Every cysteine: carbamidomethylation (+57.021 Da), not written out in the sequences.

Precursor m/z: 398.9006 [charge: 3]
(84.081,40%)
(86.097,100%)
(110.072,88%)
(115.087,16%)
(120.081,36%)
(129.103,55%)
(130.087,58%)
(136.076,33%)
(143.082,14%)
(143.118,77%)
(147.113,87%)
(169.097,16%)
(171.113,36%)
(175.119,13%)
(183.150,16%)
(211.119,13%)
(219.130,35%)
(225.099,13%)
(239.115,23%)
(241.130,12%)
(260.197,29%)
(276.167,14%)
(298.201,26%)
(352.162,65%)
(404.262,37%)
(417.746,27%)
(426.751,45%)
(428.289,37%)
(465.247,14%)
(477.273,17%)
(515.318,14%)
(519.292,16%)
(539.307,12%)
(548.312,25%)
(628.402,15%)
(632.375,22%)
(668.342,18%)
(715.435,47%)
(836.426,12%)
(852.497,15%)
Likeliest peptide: VAATHSLSPALK
Confidence: very high
PTMs: none; Formula: C53H91N15O16; Error: +2.6 ppm; Cleavages seen: 10 of 11; Protein: Probable voltage-dependent anion-selective channel (vdac-1, Q21752); Protein positions: 245-256; Observed mass: 1193.680 Da; Specificity: one end was not made by the enzyme; Residues the ladder does not order: P9-A10
Peak labels:
(84.081,40%) immonium K-NH3
(86.097,100%) immonium L/I
(110.072,88%) immonium H
(115.087,16%) AA-CO internal
(120.081,36%) ?
(129.103,55%) y1-H2O
(130.087,58%) y1-NH3
(136.076,33%) ?
(143.082,14%) AA internal
(143.118,77%) a2
(147.113,87%) y1
(169.097,16%) PA internal
(171.113,36%) b2
(175.119,13%) ?
(183.150,16%) ?
(211.119,13%) TH-CO internal
(219.130,35%) ?
(225.099,13%) HS internal
(239.115,23%) TH internal
(241.130,12%) ?
(260.197,29%) y2
(276.167,14%) ?
(298.201,26%) ?
(352.162,65%) ?
(404.262,37%) ?
(417.746,27%) y8-H2O(2+)
(426.751,45%) y8(2+)
(428.289,37%) y4
(465.247,14%) ?
(477.273,17%) y9(2+)
(515.318,14%) y5
(519.292,16%) ?
(539.307,12%) y11-H2O(2+)
(548.312,25%) y11(2+)
(628.402,15%) y6
(632.375,22%) ?
(668.342,18%) ?
(715.435,47%) y7
(836.426,12%) ?
(852.497,15%) y8

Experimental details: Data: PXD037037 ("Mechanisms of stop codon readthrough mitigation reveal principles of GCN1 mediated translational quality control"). The study covers Caenorhabditis elegans and Homo sapiens. Digest: trypsin. Fragment spectra were generated by HCD and measured on Q Exactive HF.